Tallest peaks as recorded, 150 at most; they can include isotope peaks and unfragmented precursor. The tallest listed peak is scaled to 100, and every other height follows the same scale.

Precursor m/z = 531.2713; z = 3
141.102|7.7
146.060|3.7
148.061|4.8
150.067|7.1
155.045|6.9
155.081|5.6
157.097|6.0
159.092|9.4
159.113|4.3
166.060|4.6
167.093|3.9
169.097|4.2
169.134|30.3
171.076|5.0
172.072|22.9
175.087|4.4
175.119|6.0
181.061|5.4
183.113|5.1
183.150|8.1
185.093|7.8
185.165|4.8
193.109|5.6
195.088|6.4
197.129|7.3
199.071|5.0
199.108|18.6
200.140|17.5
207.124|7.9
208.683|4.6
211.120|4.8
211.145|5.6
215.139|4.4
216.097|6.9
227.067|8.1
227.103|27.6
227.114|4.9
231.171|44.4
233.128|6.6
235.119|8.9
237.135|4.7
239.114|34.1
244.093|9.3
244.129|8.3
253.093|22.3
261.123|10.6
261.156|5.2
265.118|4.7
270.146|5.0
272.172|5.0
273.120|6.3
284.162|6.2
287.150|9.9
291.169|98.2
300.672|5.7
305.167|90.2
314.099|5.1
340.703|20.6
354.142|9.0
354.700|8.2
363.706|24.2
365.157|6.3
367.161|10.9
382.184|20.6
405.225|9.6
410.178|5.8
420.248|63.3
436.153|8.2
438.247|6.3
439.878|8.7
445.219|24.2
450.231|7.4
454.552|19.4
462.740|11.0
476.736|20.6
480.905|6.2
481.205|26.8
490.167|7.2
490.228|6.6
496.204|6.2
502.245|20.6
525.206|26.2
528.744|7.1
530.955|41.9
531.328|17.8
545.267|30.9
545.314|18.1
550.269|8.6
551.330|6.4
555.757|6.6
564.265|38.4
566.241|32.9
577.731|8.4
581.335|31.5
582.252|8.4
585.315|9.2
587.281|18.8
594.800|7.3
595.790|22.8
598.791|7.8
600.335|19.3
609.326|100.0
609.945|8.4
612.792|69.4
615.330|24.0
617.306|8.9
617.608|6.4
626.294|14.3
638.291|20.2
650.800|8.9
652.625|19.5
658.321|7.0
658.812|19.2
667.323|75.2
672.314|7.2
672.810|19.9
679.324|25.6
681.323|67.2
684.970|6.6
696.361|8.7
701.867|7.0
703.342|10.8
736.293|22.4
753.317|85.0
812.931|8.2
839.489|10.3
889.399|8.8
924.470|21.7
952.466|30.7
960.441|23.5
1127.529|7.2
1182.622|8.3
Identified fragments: y2 +VL = 231.171; y7 = 839.489; y7^2 = 420.248; y10 +DLD = 1182.622; b2 +GN = 172.072; b3 +T = 273.120; b4 +H = 410.178; b5 +D = 525.206; b6 +L = 638.291; b7 +D = 753.317; b9^2 +FR = 528.744; b10 +A = 1127.529; b10^2 = 564.265; b11^2 +P = 612.792; b12^2 +H = 681.323; y12-H2O^2 = 701.867; b2-NH3 = 155.045; b7-NH3 = 736.293; b10-NH3^2 = 555.757; b12-H2O^2 = 672.314; b12-NH3^2 = 672.810; a4 = 382.184; internal THD = 354.142; internal APHV = 405.225; internal HDLD = 481.205
Match: GNTHDLDFRAPHVL, almost certain, 99%
Modified residues: none
Chemical formula: C70H106N22O21
Calculated mass: 1590.7903 Da
Precursor error: +1.1 ppm
Explained intensity: 28%
Cleavages seen: 10 of 13
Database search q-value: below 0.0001
Protein: Multifunctional protein CAD (Cad, B2RQC6)
Organism: Mus musculus

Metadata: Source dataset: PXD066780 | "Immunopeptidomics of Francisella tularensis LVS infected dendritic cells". The peptides went into the measurement without being digested by a protease. Instrument of acquisition: Q Exactive.